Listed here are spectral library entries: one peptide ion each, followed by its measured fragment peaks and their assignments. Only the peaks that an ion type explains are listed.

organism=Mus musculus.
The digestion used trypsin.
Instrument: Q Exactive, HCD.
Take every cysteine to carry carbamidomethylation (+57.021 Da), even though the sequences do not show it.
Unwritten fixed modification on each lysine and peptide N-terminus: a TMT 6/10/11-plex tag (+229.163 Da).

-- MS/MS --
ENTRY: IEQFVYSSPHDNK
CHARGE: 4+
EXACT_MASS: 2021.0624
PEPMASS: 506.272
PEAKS
[101.0712]=26 = Imm-Q
[102.0552]=27 = Imm-E
[110.0714]=94 = Imm-H
[120.0808]=74 = Imm-F
[136.0755]=37 = Imm-Y
[230.1699]=100 = tag ion
[248.1390]=13 = y4(3+)
[343.2536]=11 = b1
[376.2751]=60 = y1
[490.3181]=35 = y2
[605.3449]=34 = y3
[742.4036]=11 = y4
[839.4573]=15 = y5
Est. probability: 99%

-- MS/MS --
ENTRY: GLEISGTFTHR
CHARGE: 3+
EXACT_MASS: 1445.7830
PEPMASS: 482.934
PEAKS
[102.0551]=11 = Imm-E
[110.0713]=20 = Imm-H
[112.0869]=2 = Imm-R-NH3
[117.0658]=2 = SG-CO internal
[120.0807]=23 = Imm-F
[145.0604]=2 = SG internal
[156.5924]=2 = y2(2+)
[158.0919]=5 = y1-NH3
[159.0761]=2 = GT internal
[175.1186]=30 = y1
[207.1162]=2 = y3(2+)
[211.1187]=2 = TH-CO internal
[221.1280]=6 = TF-CO internal
[228.0972]=3 = SGT-H2O internal
[230.1698]=9 = tag ion
[239.1133]=5 = TH internal
[246.1080]=2 = SGT internal
[249.1231]=2 = TF internal
[280.6501]=3 = y4(2+)
[287.1910]=12 = b1
[295.1506]=7 = y2-NH3
[312.1769]=10 = y2
[322.1683]=2 = y5-H2O(2+)
[350.6789]=2 = y6-H2O(2+)
[372.2799]=14 = a2
[396.1983]=4 = y3-NH3
[400.2748]=36 = b2
[413.2245]=20 = y3
[501.3222]=23 = a3
[529.3172]=100 = b3
[543.2659]=2 = y4-NH3
[560.2926]=17 = y4
[614.4061]=5 = a4
[642.4007]=13 = b4
[661.3391]=6 = y5
[700.3510]=4 = y6-H2O
[701.3361]=2 = y6-NH3
[718.3611]=15 = y6
[729.4328]=4 = b5
[768.4415]=2 = b6-H2O
[786.4540]=5 = b6
[787.3834]=7 = y7-H2O
[788.3719]=2 = y7-NH3
[805.3929]=19 = y7
[869.4895]=2 = b7-H2O
Est. probability: 99%

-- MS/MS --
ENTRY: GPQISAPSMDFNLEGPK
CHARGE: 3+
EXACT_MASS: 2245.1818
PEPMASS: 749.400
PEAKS
[104.0529]=13 = Imm-M
[120.0807]=57 = Imm-F
[157.0967]=9 = PS-CO internal
[167.0811]=10 = PS-H2O internal
[185.0916]=18 = PS internal
[200.1387]=9 = NL-CO internal
[215.1384]=4 = LE-CO internal
[228.1337]=7 = NL internal
[230.1696]=42 = tag ion
[235.1071]=11 = DF-CO internal
[237.1672]=9 = y2(2+)
[243.1333]=4 = LE internal
[247.0740]=5 = MD internal
[262.1180]=10 = FN internal
[263.1019]=5 = DF internal
[287.1907]=8 = b1
[298.1214]=8 = PSM-H2O internal
[316.1318]=4 = PSM internal
[334.1057]=5 = SMD internal
[376.2747]=41 = y1
[377.1447]=4 = DFN internal
[431.1584]=53 = PSMD internal
[473.3273]=58 = y2
[484.3067]=7 = a3
[512.3021]=36 = b3
[512.3379]=4 = y3-H2O
[530.3487]=100 = y3
[578.2265]=5 = PSMDF internal
[597.3904]=20 = a4
[625.3853]=34 = b4
[641.3801]=19 = y4-H2O
[659.3908]=51 = y4
[684.4224]=7 = a5
[692.2691]=9 = PSMDFN internal
[694.4067]=16 = b5-H2O
[712.4171]=56 = b5
[755.4592]=25 = a6
[765.4434]=16 = b6-H2O
[772.4745]=14 = y5
[783.4541]=89 = b6
[886.5170]=7 = y6
[949.5268]=6 = b8-H2O
[967.5385]=11 = b8
[1098.5787]=5 = b9
[1213.6051]=27 = b10
[1474.7183]=3 = b12
Est. probability: 99%